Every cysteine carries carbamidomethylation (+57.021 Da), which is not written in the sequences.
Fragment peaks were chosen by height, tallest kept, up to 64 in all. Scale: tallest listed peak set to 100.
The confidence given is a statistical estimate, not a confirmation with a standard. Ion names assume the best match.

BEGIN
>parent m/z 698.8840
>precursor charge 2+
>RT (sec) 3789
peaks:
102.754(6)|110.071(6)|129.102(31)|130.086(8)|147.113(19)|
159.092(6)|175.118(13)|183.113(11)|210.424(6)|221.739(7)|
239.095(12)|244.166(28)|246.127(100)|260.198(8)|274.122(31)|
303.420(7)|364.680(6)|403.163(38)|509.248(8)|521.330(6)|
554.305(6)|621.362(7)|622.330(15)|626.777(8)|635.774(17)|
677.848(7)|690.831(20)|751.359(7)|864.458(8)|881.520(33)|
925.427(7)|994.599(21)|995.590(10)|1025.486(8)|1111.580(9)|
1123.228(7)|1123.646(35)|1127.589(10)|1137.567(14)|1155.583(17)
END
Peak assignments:
147.113,y1 +K
260.198,y2 +I
881.520,y8
994.599,y9 +L
1123.646,y10 +E
274.122,b2 +CI
403.163,b3 +E
925.427,b8
1137.567,b10 +VI
129.102,y1-18
130.086,y1-17
246.127,a2
110.071,imm. H
Assignment: CIELGSQHVIIK
Assignment confidence: 99%
Not ruled out: nothing close
Calculated monoisotopic mass: 1395.7544 Da; Precursor error: -0.7 ppm; Protein: Hydroxymethylpyrimidine/phosphomethylpyrimidine kinase (BATR1942_03500, A0ABM5LUY3); Position in protein: 164-175; Order not shown by the fragments: C1-I2, G5-H8, V9-I10

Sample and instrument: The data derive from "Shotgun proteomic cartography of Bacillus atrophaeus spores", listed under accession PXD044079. Source organism: Bacillus atrophaeus ATCC 9372. Conditions of this sample: strain: ATCC 9372; material: spores; extract: SDS-PAGE single band, trypsin digest. The digestion used trypsin. What were the spectra measured on? Q Exactive HF.